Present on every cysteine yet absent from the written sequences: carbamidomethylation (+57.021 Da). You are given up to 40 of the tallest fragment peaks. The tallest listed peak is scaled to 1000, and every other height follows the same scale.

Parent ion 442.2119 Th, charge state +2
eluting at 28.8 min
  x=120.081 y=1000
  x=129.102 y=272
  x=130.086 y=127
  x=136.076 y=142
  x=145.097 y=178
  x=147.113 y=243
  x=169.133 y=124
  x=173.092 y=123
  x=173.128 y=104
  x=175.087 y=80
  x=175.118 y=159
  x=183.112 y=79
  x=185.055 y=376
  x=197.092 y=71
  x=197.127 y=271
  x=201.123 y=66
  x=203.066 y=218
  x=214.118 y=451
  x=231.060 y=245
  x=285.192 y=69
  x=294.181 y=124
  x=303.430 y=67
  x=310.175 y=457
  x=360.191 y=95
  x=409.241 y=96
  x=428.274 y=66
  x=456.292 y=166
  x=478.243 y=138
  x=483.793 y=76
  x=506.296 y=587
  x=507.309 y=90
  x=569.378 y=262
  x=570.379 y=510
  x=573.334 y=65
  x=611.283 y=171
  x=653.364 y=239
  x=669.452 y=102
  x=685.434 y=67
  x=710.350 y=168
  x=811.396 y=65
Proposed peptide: DDFPVYK
Match probability: 99%
Mods: none; Calculated monoisotopic mass: 882.4123 Da; Precursor mass error: -3.5 ppm; Matched intensity: 51%; Precursor neutral mass: 882.409 Da
Peak labels: 147.113: y1 | 310.175: y2 | 409.241: y3 | 506.296: y4 | 653.364: y5 | 231.060: b2 | 129.102: y1-18 | 130.086: y1-17 | 203.066: a2 | 169.133: PV-28 internal | 197.127: PV internal | 360.191: PVY internal | 120.081: imm F | 136.076: imm Y

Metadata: Digest: trypsin. The technique used to fragment the peptides was HCD.